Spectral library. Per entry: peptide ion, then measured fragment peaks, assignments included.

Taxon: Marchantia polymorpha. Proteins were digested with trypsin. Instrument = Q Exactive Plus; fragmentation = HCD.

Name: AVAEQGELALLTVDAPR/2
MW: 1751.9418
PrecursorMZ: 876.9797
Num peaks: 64
101.071 13 Imm-Q
102.055 13 Imm-E
120.081 18
136.075 24
143.118 36 a2
171.112 64 b2
173.092 9 internal AE-CO
175.119 21 y1
183.149 20
201.087 44 internal AE
211.144 16
233.164 24
240.097 14 internal EQ-H2O
242.149 51 b3
258.108 15 internal EQ
261.159 21
272.171 31 y2
300.154 11 internal VAE
315.129 15 internal EQG
329.145 33 internal AEQ
343.207 79 y3
362.207 12
371.191 29 b4
388.216 9
400.178 8
409.218 14
410.207 9
428.213 11 internal VAEQ
458.236 30 y4
482.222 16 b5-NH3
499.251 17 b5
515.207 9
539.243 10 b6-NH3
557.309 26 y5
610.280 9
652.307 8
658.351 81 y6
682.871 8
685.311 15 b7
699.328 14
730.302 14
766.346 15
771.435 79 y7
798.394 13 b8
869.436 12 b9
884.518 76 y8
929.409 10
930.410 13
955.556 100 y9
982.515 9 b10
1041.985 8
1043.452 31
1068.640 69 y10
1142.523 9
1143.525 16
1197.681 24 y11
1254.704 95 y12
1352.652 9
1353.654 12
1354.676 8
1365.742 14 y13-NH3
1382.765 30 y13
1511.786 8
1582.840 9 y15
Posterior probability: 99%

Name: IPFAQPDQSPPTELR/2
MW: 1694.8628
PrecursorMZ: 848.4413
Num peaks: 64
101.071 7 Imm-Q
120.081 16 Imm-F
126.619 5
129.102 12
130.087 6
136.075 11
147.113 14
173.129 7
175.119 17 y1
183.149 9 a2
185.165 6
191.117 11 internal FA-CO
199.180 8
201.124 8
210.026 9
211.143 13 b2
213.086 3 internal PD
213.160 4
217.133 5 internal PF-CO
219.113 8 internal FA
227.175 6
228.134 7
243.109 6
245.127 12 internal PF
248.161 4
256.165 5
285.155 7
288.203 8 y2
316.165 18 internal PFA
348.153 4
358.212 8 b3
429.250 9 b4
444.222 24 internal PFAQ
446.277 9
467.261 5
529.311 4 a5
557.308 26 b5
570.291 6 y10++
625.307 4 y11-H2O++
685.393 4
712.397 23 y6
723.318 10
734.854 4 y13-NH3++
752.348 7
783.387 4 y14-NH3++
791.895 27 y14++
799.432 10 y7
836.402 4
839.925 4 precursor-NH3++
923.429 12
927.488 9 y8
950.401 4
1013.403 4
1113.492 15
1127.479 4
1139.566 100 y10
1169.530 4
1250.603 4 y11-NH3
1267.617 10 y11
1338.674 13 y12
1339.650 3
1468.682 4
1477.586 4
1485.748 10 y13
Posterior probability: 99%

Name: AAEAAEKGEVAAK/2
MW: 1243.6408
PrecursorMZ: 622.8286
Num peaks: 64
115.087 12 a2
129.102 44 y1-H2O
130.086 13 y1-NH3
143.082 20 b2
147.113 49 y1
183.113 6
200.139 9 y2-H2O
201.087 6
201.124 6 y2-NH3
211.109 7
218.150 52 y2
220.154 5
221.129 7
228.134 45
244.167 5
249.124 6
254.150 21
272.125 21 b3
272.161 24 y3-NH3
285.157 6
289.188 7 y3
294.181 51
311.171 23 internal AEK-H2O
327.203 10
329.181 39 internal AEK
333.159 16
343.161 8 b4
343.199 7 y7-NH3++
345.143 5
350.194 6
351.189 14
362.158 8
363.152 13
377.218 12
388.256 5 y4
395.228 100
405.201 10
408.224 25
414.201 5 b5
421.230 5
422.228 16
430.243 7
448.249 6
458.238 22
476.243 17
487.269 19 y10++
505.278 5
509.259 10
523.293 13
542.787 6 y11-H2O++
551.790 15 y11++
558.291 6
570.324 19
574.316 13 y6
587.314 21 y12++
604.333 56
605.326 14
614.321 6 precursor-NH3++
702.415 12 y7
831.450 11 y8
857.403 5 b9
902.497 12 y9
973.535 11 y10
1102.573 6 y11
Posterior probability: 99%

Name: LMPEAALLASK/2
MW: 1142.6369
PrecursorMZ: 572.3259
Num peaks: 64
101.071 1
102.055 1 Imm-E
104.053 2 Imm-M
120.081 3
124.112 1
129.102 5 y1-H2O
130.065 1
130.086 3 y1-NH3
136.076 6
143.117 1
147.112 6 y1
157.133 2 internal AL-CO
159.112 1
169.133 39
171.113 3
173.128 13
175.119 4
177.102 2
185.128 2 internal AL
197.128 2
199.107 15 internal PE-CO
199.180 2
201.123 8
216.134 1 y2-H2O
217.136 38 a2
227.102 16 internal PE
228.134 2
234.144 6 y2
244.165 3
245.131 9 b2
256.165 1 internal AAL
284.196 2
298.139 8 internal PEA
305.182 5 y3
369.177 5 internal PEAA
369.249 2 internal AALL
418.266 5 y4
440.286 2
441.257 4 y9-H2O++
450.262 100 y9++
454.265 2
482.260 6 internal PEAAL
501.242 3
515.781 1 y10++
531.348 4 y5
553.297 3
558.262 5
567.351 3
595.346 5 internal PEAALL
602.387 7 y6
630.317 2
631.331 2
645.293 6
666.382 5
673.423 26 y7
716.333 8
753.413 1
784.452 2 y8-H2O
802.466 15 y8
829.428 3
831.444 1
899.517 40 y9
942.510 4
960.496 2
Posterior probability: 99%